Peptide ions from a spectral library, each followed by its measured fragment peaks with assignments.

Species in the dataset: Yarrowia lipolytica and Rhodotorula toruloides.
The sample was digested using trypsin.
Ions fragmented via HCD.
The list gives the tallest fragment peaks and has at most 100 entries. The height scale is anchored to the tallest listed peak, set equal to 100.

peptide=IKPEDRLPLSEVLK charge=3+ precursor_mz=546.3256
698.395=100 y12++
129.101=32 y1-H2O
508.631=5 y13+++
242.185=5 b2
465.932=5 y12+++
1136.595=4
585.348=4 y10++
894.483=3
568.800=3
1037.526=3
519.266=3
1249.676=3
762.443=3 y13++
147.112=2 y1
169.132=2
689.389=2 b12++
260.196=2 y2
527.835=2 y9++
382.232=1
233.164=1
502.955=1
362.170=1
893.473=1
453.775=1
649.871=1 y11++
Chance of being right: 99%

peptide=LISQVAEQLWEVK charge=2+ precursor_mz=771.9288
1002.524=100 y8
1316.685=90 y11
199.180=66 a2
1101.593=55 y9
216.097=29 internal SQ
227.174=27 b2
931.489=26 y7
561.303=25 y4
315.166=17 internal SQV
802.447=16 y6
178.326=10
375.224=9 y3
246.181=9 y2
674.389=9 y5
1229.650=9 y10
147.112=9 y1
541.331=8 b5
762.923=7 parent-H2O++
428.250=6 internal ISQV
982.552=6 b9
357.213=6 y3-H2O
756.387=5
1298.655=5 y11-H2O
658.851=5 y11++
442.268=5 b4
757.359=5
424.256=5 b4-H2O
869.471=4 b8
314.205=4 b3
606.320=4 y10-H2O++
329.182=4 internal ISQ
496.310=4
513.332=4
146.294=4
329.143=3 internal AEQ
386.204=3 internal SQVA
130.086=3 y1-NH3
481.273=3
111.388=3
785.401=3
1002.770=3
856.422=3
1212.625=3 y10-NH3
1071.510=3
649.842=3 y11-H2O++
199.071=3
720.379=3
650.332=3 y11-NH3++
316.131=3 internal WE
496.998=3
181.060=3
200.139=3
499.286=3
313.222=2
111.396=2
204.573=2
159.089=2 immonium W
126.871=2
Chance of being right: 99%

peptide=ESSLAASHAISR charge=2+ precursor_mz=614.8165
812.436=100 y8
605.812=93 parent-H2O++
741.402=79 y7
670.365=66 y6
388.256=43
411.224=35
340.187=34
275.171=31
286.103=28 b3-H2O
506.780=26 y10++
227.103=25
596.337=22
463.266=21 y9++
399.190=21 b4-H2O
583.330=21 y5
925.526=17 y9
550.299=17 y11++
371.198=17 y7++
486.258=15
446.273=15 y4
178.328=15
1012.555=15 y10
406.723=14 y8++
304.113=14 b3
497.778=13 y10-H2O++
468.244=13
262.150=13 y2
596.805=12
470.222=10 b5-H2O
593.275=9
383.226=9
320.125=9
375.235=9 y3
204.135=8
587.261=8
338.136=8
460.238=8
173.127=8
171.076=8
175.117=8 y1
268.092=7
136.075=7
949.472=7 b10-H2O
199.070=7 b2-H2O
230.946=6
110.071=5 immonium H
155.062=5
169.719=4
141.814=4
118.504=4
Chance of being right: 99%

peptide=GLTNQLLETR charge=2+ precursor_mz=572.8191
631.377=100 y5
518.293=98 y4
873.479=66 y7
974.526=64 y8
143.117=61 a2
759.436=59 y6
405.209=56 y3
276.166=53 y2
563.814=38 parent-H2O++
171.112=22 b2
555.301=18
272.160=17 b3
497.237=16 b5-NH3
487.768=16 y8++
216.098=15 internal TN
175.119=15 y1
957.503=14 y8-NH3
344.157=13 internal TNQ
479.248=12
742.410=12 y6-NH3
243.109=10 internal NQ
856.452=10 y7-NH3
478.761=9 y8-H2O++
514.263=9 b5
610.321=9 b6-NH3
368.193=8 b4-H2O
136.075=7
254.150=7 b3-H2O
563.220=7
627.345=7 b6
120.080=6
419.723=6
491.703=6
622.355=6
457.242=6 internal LTNQ
412.219=6
386.203=6 b4
420.219=5
440.214=5
327.130=5
470.249=5
323.171=5
437.243=5 y7++
496.253=5 b5-H2O
609.336=5 b6-H2O
387.201=5 y3-H2O
592.311=5
417.190=5
480.211=5
371.216=4 y6-H2O++
546.789=4
582.324=4
226.155=4
147.113=4
341.183=4
227.139=4
282.114=4
541.798=4
427.675=4
985.492=4
565.302=4
403.231=4
741.423=4 y6-H2O
956.515=4 y8-H2O
198.087=4 internal TN-H2O
589.766=4
500.282=3 y4-H2O
723.407=3 b7-NH3
326.144=3 internal TNQ-H2O
178.316=3
395.192=3
705.391=3
593.297=3
369.174=3 b4-NH3
297.118=3
839.434=3
567.275=3
863.492=3
356.194=3 internal NQL
462.201=3
470.744=3
867.419=3
535.303=3 y9-H2O++
259.140=3 y2-NH3
129.065=3
380.221=3 y6++
884.447=3
575.284=3
110.071=3
662.802=3
130.086=3
428.728=3 y7-NH3++
199.143=3
215.139=2 internal LT
735.439=2
570.330=2
838.449=2
244.165=2 a3
736.344=2
769.417=2
Chance of being right: 99%